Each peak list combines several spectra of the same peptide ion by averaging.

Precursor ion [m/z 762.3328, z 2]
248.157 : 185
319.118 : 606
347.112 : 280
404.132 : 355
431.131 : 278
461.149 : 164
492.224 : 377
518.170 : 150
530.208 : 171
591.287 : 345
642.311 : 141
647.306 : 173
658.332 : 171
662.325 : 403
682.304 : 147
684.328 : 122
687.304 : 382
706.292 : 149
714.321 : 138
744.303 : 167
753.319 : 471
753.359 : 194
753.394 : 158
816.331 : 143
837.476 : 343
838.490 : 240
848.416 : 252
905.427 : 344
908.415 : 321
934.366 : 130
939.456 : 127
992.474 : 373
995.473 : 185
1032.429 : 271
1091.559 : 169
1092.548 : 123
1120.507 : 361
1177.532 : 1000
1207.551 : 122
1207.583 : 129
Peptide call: C(cam)WGGGTGWAVEDTK, confident
Theoretical neutral mass: 1522.6511 Da; Explained intensity: 55%; Backbone bonds with an ion: 11 of 13; Order not fixed by the main ion series: E11-D12, T13-K14
Matched peaks:
248.157 → y2
319.118 → a2
347.112 → b2
404.132 → b3
461.149 → b4
492.224 → y4
518.170 → b5
591.287 → y5
662.325 → y6
682.304 → y13^2
753.319 → precursor-H2O^2
848.416 → y7
905.427 → y8
1032.429 → b10
1120.507 → y11
1177.532 → y12

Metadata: The sample under study is from Zea mays. The method of fragmentation was CID.